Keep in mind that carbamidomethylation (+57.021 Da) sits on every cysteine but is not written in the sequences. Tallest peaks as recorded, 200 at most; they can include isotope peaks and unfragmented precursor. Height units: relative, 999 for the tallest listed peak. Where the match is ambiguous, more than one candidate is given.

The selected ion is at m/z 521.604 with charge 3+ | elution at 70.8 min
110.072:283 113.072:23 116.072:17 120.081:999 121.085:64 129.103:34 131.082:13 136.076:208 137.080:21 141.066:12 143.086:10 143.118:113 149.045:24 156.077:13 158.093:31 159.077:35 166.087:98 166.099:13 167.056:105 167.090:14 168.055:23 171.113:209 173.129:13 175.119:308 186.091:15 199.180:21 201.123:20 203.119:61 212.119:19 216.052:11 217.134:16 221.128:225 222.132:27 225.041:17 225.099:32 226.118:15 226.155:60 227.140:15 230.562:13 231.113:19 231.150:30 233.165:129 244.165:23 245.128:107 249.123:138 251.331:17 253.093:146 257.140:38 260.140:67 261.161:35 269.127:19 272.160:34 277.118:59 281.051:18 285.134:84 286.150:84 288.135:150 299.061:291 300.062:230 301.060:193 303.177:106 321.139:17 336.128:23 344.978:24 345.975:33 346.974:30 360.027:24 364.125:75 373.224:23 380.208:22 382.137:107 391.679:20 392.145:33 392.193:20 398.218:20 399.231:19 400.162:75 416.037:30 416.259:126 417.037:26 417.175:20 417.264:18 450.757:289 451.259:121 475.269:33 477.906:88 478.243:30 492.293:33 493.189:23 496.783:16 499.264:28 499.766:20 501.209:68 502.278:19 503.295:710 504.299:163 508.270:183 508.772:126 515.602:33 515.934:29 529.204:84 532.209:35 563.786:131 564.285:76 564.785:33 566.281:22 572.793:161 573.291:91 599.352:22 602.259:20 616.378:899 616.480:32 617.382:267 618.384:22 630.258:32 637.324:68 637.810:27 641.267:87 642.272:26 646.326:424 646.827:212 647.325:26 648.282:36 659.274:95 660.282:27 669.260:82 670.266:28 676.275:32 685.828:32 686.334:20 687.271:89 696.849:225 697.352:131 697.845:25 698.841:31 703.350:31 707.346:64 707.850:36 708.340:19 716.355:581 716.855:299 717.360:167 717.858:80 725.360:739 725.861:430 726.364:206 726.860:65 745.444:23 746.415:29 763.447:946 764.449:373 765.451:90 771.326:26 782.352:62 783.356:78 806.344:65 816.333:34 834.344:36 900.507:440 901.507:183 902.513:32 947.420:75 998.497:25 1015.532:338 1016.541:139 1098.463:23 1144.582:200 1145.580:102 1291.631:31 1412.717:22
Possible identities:
- LGTFEDHFLSLQR (prob. 99%)
Modified residues: none; Formula: C71H107N19O21; Monoisotopic mass: 1561.7889 Da; Intensity explained: 79%; Bonds covered: 12 of 12; Taxon: Homo sapiens; Observed mass: 1561.790 Da; Stretches of unproven order: none
Peaks accounted for: 110.072 is immonium H | 120.081 is immonium F | 121.085 is immonium F isotope | 131.082 is GT-CO internal | 141.066 is GT-H2O internal | 143.118 is a2 | 158.093 is y1-NH3 | 159.077 is GT internal | 171.113 is b2 | 173.129 is LS-CO internal | 175.119 is y1 | 201.123 is LS internal | 221.128 is TF-CO internal | 222.132 is TF-CO internal isotope | 225.099 is DH-CO internal | 231.113 is TF-H2O internal | 233.165 is FL-CO internal | 244.165 is a3 | 249.123 is TF internal | 253.093 is DH internal | 257.140 is HF-CO internal | 261.161 is FL internal | 272.160 is b3 | 277.118 is FE internal | 285.134 is HF internal | 286.150 is y2-NH3 | 303.177 is y2 | 364.125 is EDH-H2O internal | 373.224 is y6-H2O++ | 382.137 is EDH internal | 391.679 is b7-H2O++ | 392.145 is FED internal | 398.218 is HFL internal | 399.231 is y3-NH3 | 400.162 is DHF internal | 416.259 is y3 | 417.264 is y3 isotope | 450.757 is y7++ | 451.259 is y7++ isotope | 499.264 is y8-H2O++ | 499.766 is y8-H2O++ isotope | 503.295 is y4 | 504.299 is y4 isotope | 508.270 is y8++ | 508.772 is y8++ isotope | 515.602 is parent-H2O+++ | 515.934 is parent-H2O+++ isotope | 529.204 is FEDH internal | 563.786 is y9-H2O++ | 564.285 is y9-H2O++ isotope | 564.785 is y9-H2O++ 2nd isotope | 572.793 is y9++ | 573.291 is y9++ isotope | 599.352 is y5-NH3 | 616.378 is y5 | 617.382 is y5 isotope | 618.384 is y5 2nd isotope | 637.324 is y10-H2O++ | 637.810 is y10-NH3++ | 646.326 is y10++ | 646.827 is y10++ isotope | 647.325 is y10++ 2nd isotope | 696.849 is y11++ | 697.352 is y11++ isotope | 716.355 is y12-H2O++ | 716.855 is y12-H2O++ isotope | 717.360 is y12-H2O++ 2nd isotope | 717.858 is y12-H2O++ 3rd isotope | 725.360 is y12++ | 725.861 is y12++ isotope | 726.364 is y12++ 2nd isotope | 726.860 is y12++ 3rd isotope | 746.415 is y6-NH3 | 763.447 is y6 | 764.449 is y6 isotope | 765.451 is y6 2nd isotope | 782.352 is b7-H2O | 900.507 is y7 | 901.507 is y7 isotope | 902.513 is y7 2nd isotope | 947.420 is b8 | 998.497 is y8-NH3 | 1015.532 is y8 | 1016.541 is y8 isotope | 1144.582 is y9 | 1145.580 is y9 isotope

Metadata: Organism of origin: Homo sapiens. Sample details: material: cells; genotype: wild type EGFR; extract: EGFR immunoprecipitate; method: AP-MS, Q Exactive. Precursors were fragmented using HCD.